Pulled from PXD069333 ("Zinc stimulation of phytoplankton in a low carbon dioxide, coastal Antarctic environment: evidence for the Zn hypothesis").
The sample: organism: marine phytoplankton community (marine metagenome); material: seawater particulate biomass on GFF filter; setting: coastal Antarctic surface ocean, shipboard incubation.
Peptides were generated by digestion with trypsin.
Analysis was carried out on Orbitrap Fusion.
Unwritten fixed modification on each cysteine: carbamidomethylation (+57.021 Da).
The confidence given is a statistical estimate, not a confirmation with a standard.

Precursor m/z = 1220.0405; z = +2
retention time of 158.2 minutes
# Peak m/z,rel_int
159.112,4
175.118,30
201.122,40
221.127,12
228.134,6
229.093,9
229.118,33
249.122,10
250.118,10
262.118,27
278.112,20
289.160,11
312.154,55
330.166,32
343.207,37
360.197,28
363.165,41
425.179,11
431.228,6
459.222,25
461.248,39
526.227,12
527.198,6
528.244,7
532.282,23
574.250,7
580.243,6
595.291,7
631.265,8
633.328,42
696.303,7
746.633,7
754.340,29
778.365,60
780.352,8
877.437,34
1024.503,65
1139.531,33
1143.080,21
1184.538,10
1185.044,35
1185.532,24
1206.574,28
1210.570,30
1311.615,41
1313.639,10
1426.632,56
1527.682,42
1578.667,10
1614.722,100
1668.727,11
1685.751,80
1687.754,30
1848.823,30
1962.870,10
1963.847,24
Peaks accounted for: {"175.118": "y1 +R", "289.160": "y2 +N", "778.365": "y7", "877.437": "y8 +V", "1024.503": "y9 +F", "1139.531": "y10 +D", "1210.570": "y11 +A", "1311.615": "y12 +T", "1426.632": "y13 +D", "1527.682": "y14 +T", "1614.722": "y15 +S", "1685.751": "y16 +A", "1848.823": "y17 +Y", "229.118": "b2 +DI", "330.166": "b3 +T", "754.340": "b6 +FNY", "1962.870": "b18", "1668.727": "y16-NH3", "312.154": "b3-H2O", "459.222": "b4-H2O", "574.250": "b5-NH3", "201.122": "a2", "221.127": "int(TF-CO)", "249.122": "int(TF)", "250.118": "int(NY-CO)", "262.118": "int(FN)", "278.112": "int(NY)", "363.165": "int(TFN)", "425.179": "int(FNY)", "526.227": "int(TFNY)"}
Candidates, best first:
#1 DITFNYASTDTADFVETATSNR, probability 90%
Formula: C104H155N27O41 | Mass error: -8.6 ppm | Intensity explained: 69% | Bonds covered: 16 of 21 | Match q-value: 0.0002 | Neutral mass: 2438.066 Da | Residues whose order the peaks leave open: D1-I2, F4-N5, E16-A18, T19-S20